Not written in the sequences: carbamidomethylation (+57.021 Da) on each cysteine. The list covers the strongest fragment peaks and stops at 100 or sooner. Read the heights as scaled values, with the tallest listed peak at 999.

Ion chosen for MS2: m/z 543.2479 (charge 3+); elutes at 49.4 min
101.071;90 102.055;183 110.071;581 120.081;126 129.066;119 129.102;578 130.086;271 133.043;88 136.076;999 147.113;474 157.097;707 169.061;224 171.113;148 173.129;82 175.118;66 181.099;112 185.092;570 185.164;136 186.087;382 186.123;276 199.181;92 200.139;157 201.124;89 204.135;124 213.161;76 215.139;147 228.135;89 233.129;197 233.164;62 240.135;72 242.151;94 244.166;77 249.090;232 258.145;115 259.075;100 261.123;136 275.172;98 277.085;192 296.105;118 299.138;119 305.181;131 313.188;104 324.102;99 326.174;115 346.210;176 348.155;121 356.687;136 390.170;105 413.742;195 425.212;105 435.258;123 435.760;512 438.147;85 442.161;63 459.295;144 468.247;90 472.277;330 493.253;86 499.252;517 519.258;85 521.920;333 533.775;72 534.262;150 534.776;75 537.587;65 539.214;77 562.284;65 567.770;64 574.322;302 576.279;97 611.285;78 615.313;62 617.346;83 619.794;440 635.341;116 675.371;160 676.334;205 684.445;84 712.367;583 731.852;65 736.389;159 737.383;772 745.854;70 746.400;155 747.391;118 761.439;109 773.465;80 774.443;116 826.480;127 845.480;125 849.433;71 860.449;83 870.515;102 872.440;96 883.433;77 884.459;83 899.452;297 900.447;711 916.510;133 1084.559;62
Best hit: M(ox)EISNTSHPFYTGK
Confidence: probable
Next best: none found
Formula: C71H106N18O24S
Explained intensity: 37%
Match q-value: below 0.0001
Protein match: Large ribosomal subunit protein bL31B (rpmE2, A0A139KYB1)
Position in protein: 48-61
Protein's organism: Bacteroides intestinalis
Observed mass: 1626.722 Da
Fragment assignments:
- imm E, 102.055
- imm H, 110.071
- imm F, 120.081
- y1-H2O, 129.102
- y1-NH3, 130.086
- imm Y, 136.076
- y1, 147.113
- y2-H2O, 186.123
- y2, 204.135
- a2, 249.090
- b2-H2O, 259.075
- b2, 277.085
- y3, 305.181
- b3-CH4SO, 326.174
- y6++, 356.687
- b3, 390.170
- y7++, 425.212
- y4, 468.247
- y9++, 519.258
- precursor-CH4SO+++, 521.920
- y10-NH3++, 567.770
- y10++, 576.279
- y11-NH3++, 611.285
- y5, 615.313
- y11++, 619.794
- y12++, 676.334
- y6, 712.367
- y13-H2O++, 731.852
- y7, 849.433
Likely co-fragmented peptide: SPYYDIAQK (2+, m/z 542.77): b2 185.092, y2 275.172, y3 346.210, b3 348.155, y4 459.295, y5 574.322, y6 737.383, y7 900.447

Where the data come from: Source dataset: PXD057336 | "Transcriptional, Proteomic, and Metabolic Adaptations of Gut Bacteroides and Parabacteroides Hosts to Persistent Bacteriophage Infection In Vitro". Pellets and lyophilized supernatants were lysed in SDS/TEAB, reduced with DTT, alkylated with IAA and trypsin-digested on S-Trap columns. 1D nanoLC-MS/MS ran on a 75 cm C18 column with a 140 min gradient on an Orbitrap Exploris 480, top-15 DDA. For digestion, trypsin was used. The peptide ions were fragmented by HCD; the mass spectrometer was Orbitrap Exploris 480.